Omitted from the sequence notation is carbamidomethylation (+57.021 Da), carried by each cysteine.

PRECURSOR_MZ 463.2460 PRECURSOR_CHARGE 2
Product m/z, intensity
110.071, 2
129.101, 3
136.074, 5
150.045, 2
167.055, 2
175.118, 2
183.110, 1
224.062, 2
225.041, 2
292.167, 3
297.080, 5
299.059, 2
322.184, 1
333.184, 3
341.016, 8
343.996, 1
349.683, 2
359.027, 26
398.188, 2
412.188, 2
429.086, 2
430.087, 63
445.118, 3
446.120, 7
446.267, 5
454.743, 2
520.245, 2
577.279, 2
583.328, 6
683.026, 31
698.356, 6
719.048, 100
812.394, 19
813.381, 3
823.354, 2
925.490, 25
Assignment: INDHLSAR [strong, 90%]
Theoretical neutral mass: 924.4777 Da
Share of listed intensity explained: 14%
Backbone bonds with an ion: 6 of 7
Species: Drosophila melanogaster
Order not shown by the fragments: S6-A7
Peak labels:
110.071,imm(H)
175.118,y1
292.167,y5++
333.184,y3
349.683,y6++
398.188,y7-NH3++
446.267,y4
583.328,y5
698.356,y6
812.394,y7

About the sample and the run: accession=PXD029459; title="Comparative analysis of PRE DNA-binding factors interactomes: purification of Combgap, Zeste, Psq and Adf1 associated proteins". Source species: Drosophila melanogaster. The peptides come from proteins digested with trypsin. Instrument: Orbitrap Fusion Lumos.